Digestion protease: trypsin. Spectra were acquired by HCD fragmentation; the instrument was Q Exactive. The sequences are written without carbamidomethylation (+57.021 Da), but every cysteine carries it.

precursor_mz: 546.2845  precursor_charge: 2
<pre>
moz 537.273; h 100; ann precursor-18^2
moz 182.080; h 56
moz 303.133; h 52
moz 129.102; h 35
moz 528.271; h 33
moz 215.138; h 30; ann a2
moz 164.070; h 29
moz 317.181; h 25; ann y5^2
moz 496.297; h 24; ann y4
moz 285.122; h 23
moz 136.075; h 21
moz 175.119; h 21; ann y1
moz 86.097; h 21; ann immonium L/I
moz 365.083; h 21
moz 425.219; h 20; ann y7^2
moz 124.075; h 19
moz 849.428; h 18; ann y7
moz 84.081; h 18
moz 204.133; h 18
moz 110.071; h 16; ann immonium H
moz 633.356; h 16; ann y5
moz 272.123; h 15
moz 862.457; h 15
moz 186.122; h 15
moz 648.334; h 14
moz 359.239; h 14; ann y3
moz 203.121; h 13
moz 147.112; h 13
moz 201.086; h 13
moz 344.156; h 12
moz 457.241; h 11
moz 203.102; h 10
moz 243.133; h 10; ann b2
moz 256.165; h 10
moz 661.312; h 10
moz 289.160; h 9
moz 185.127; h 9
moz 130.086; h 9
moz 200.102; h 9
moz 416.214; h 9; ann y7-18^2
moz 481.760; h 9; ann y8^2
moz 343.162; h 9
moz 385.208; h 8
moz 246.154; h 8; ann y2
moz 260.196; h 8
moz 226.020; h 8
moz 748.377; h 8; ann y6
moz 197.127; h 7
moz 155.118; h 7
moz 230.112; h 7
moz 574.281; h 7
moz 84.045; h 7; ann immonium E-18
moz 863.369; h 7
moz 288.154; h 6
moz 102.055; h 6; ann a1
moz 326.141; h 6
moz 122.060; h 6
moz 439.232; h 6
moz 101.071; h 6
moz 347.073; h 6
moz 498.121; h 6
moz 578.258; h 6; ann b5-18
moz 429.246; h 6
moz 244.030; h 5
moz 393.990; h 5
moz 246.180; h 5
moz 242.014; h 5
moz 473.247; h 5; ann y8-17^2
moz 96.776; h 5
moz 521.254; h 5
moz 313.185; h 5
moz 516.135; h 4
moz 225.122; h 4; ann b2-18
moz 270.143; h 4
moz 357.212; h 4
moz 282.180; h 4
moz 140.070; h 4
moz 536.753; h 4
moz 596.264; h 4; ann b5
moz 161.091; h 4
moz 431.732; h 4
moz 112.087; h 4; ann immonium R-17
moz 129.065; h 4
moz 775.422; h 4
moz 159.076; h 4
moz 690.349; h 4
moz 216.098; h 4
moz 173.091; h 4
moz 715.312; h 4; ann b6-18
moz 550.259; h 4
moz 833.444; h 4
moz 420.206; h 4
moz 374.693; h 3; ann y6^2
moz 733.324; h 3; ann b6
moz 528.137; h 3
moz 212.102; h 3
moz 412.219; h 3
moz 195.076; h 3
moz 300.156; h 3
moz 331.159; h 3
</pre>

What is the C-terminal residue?
R, that is, arginine.

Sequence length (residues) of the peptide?
Residue count: 9.

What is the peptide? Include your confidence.
ELTDHHLAR
How sure: high

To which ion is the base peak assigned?
You are looking at precursor-18^2 at m/z 537.273, which corresponds to the whole peptide after loss of water.